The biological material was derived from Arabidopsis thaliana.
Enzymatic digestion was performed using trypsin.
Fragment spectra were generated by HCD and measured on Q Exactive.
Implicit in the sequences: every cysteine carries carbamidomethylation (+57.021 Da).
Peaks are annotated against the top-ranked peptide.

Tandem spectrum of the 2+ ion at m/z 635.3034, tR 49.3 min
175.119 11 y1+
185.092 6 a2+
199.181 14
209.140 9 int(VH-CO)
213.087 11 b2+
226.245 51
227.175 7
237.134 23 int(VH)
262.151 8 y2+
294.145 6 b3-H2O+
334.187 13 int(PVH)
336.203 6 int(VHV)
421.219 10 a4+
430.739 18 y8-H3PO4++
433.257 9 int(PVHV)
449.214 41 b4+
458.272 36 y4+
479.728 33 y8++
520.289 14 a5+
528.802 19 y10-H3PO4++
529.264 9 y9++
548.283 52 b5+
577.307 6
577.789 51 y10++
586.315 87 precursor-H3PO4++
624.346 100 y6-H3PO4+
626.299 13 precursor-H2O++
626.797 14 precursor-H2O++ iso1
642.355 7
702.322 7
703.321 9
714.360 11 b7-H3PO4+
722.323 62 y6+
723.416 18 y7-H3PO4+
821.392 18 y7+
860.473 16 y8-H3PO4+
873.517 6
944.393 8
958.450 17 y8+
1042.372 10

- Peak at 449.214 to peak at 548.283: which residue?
  They sit 99.069 apart, and that matches valine (V) (residue mass 99.068).

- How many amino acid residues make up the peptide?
  Residue count: 11.

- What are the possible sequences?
  DPVHVPS(ph)PVSR
Certainty: 0.99